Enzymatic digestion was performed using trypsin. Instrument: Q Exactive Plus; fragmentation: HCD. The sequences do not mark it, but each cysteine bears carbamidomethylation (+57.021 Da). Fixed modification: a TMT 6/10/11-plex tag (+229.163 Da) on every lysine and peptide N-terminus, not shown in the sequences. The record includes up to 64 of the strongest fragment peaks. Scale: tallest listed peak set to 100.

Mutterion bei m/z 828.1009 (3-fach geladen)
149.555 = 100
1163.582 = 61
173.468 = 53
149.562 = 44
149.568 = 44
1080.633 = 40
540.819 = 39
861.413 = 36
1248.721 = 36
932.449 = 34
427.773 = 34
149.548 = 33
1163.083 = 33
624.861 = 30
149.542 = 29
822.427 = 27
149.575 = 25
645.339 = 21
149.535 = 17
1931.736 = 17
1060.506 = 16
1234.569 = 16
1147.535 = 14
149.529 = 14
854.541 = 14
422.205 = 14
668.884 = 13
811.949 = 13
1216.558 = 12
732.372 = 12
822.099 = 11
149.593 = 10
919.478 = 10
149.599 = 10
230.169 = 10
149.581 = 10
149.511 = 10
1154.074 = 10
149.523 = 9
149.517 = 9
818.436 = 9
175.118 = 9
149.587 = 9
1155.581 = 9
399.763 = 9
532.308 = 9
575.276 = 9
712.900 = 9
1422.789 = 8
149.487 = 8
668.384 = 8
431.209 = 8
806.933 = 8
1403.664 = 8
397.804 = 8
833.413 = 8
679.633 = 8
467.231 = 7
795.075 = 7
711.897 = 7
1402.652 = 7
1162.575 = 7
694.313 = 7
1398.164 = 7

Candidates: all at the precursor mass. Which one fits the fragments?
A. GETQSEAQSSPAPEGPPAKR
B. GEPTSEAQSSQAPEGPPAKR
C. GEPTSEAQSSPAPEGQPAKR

Option A: GETQSEAQSSPAPEGPPAKR.

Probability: 99%
Explained peaks:
y1	175.118
tag ion	230.169
y6++	427.773
y8-NH3++	532.308
y8++	540.819
y10++	624.861
b4	645.339
y11++	668.384
y12++	711.897
b5	732.372
prec-H2O+++	822.099
prec-NH3+++	822.427
a6	833.413
y6	854.541
b6	861.413
y16++	919.478
b7	932.449
b8	1060.506
y8	1080.633
b9	1147.535
b10-H2O	1216.558
b10	1234.569
y10	1248.721
b12	1402.652
b12 iso1	1403.664
y12	1422.789